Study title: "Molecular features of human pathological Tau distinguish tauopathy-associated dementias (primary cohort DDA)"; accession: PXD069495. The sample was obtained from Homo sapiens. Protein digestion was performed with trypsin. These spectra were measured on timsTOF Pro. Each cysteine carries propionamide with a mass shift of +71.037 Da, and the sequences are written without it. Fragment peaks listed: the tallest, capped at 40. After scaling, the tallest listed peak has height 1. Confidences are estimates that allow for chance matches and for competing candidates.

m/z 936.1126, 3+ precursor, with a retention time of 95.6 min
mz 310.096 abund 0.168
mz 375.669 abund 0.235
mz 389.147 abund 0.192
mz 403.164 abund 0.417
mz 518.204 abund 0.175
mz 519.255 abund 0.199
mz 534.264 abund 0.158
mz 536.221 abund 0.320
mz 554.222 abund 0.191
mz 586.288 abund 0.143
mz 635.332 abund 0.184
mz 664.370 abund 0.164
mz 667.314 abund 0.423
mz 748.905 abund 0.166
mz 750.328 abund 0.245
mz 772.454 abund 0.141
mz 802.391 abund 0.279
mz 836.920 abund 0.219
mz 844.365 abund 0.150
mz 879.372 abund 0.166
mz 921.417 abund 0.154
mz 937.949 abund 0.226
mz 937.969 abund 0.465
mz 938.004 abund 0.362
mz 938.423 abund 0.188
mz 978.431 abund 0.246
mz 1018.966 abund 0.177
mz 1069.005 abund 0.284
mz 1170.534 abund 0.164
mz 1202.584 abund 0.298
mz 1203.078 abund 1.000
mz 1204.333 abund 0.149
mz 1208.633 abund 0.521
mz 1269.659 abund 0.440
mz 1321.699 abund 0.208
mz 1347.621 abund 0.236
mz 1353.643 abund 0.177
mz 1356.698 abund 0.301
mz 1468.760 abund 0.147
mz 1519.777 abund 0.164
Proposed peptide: ICDPGLTSFEPEALGNLVEGM[Oxidation]DFHK
Match confidence: 90%
Calculated mass: 2805.2990 Da; Share of listed intensity explained: 21%; Bond coverage: 6 of 24; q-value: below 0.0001; Protein: Calcium/calmodulin-dependent protein kinase type II subunit gamma (CAMK2G, Q13555)
Fragment ions:
mz 310.096 abund 0.168 ?
mz 375.669 abund 0.235 y6 2+
mz 389.147 abund 0.192 ?
mz 403.164 abund 0.417 b3
mz 518.204 abund 0.175 ?
mz 519.255 abund 0.199 ?
mz 534.264 abund 0.158 ?
mz 536.221 abund 0.320 ?
mz 554.222 abund 0.191 ?
mz 586.288 abund 0.143 ?
mz 635.332 abund 0.184 ?
mz 664.370 abund 0.164 ?
mz 667.314 abund 0.423 ?
mz 748.905 abund 0.166 ?
mz 750.328 abund 0.245 y6
mz 772.454 abund 0.141 ?
mz 802.391 abund 0.279 ?
mz 836.920 abund 0.219 y15 2+
mz 844.365 abund 0.150 ?
mz 879.372 abund 0.166 y7
mz 921.417 abund 0.154 ?
mz 937.949 abund 0.226 ?
mz 937.969 abund 0.465 ?
mz 938.004 abund 0.362 ?
mz 938.423 abund 0.188 ?
mz 978.431 abund 0.246 y8
mz 1018.966 abund 0.177 ?
mz 1069.005 abund 0.284 y19 2+
mz 1170.534 abund 0.164 ?
mz 1202.584 abund 0.298 y22 2+
mz 1203.078 abund 1.000 ?
mz 1204.333 abund 0.149 ?
mz 1208.633 abund 0.521 ?
mz 1269.659 abund 0.440 ?
mz 1321.699 abund 0.208 ?
mz 1347.621 abund 0.236 ?
mz 1353.643 abund 0.177 ?
mz 1356.698 abund 0.301 ?
mz 1468.760 abund 0.147 ?
mz 1519.777 abund 0.164 ?